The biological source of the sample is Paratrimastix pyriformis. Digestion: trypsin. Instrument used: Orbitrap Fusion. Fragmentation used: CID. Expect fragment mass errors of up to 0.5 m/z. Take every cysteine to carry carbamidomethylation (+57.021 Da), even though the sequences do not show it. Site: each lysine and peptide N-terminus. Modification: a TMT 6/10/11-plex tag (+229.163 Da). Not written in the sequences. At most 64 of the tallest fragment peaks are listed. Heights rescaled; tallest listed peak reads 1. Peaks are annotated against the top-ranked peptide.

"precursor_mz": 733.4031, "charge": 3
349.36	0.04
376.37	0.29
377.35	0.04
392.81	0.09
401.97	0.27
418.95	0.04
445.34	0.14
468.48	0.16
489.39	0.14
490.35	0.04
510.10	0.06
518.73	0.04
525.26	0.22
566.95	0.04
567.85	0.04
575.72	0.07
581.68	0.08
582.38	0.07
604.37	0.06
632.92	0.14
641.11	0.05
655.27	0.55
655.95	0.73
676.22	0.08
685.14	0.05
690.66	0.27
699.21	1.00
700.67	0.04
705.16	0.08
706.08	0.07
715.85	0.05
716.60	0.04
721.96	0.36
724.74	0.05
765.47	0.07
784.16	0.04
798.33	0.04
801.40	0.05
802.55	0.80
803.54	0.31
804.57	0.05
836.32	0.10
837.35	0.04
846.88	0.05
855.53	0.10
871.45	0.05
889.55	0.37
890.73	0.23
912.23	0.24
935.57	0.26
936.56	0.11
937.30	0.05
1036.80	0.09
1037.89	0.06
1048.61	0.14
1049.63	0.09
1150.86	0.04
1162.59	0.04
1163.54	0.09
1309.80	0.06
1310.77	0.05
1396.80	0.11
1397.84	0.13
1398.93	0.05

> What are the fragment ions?
* 376.37 = y1 +K
* 489.39 = y2 +I
* 604.37 = y3 +D
* 802.55 = y5 +PT
* 401.97 = y5^2
* 889.55 = y6 +S
* 445.34 = y6^2
* 765.47 = b4
* 836.32 = b5 +A
* 935.57 = b6 +V
* 468.48 = b6^2
* 1048.61 = b7 +L
* 525.26 = b7^2
* 1162.59 = b8 +N
* 1309.80 = b9 +F
* 655.27 = b9^2
* 1396.80 = b10 +S
* 699.21 = b10^2
* 855.53 = b13^2 +PTD
* 912.23 = b14^2 +I
* 566.95 = y8-18^2
* 349.36 = a1
* 490.35 = y2 iso1
* 803.54 = y5 iso1
* 837.35 = b5 iso1
* 890.73 = y6 iso1
* 936.56 = b6 iso1
* 1049.63 = b7 iso1
* 1310.77 = b9 iso1

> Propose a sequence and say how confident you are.
FSWDAVLNFSPTDIK
P(correct): 99%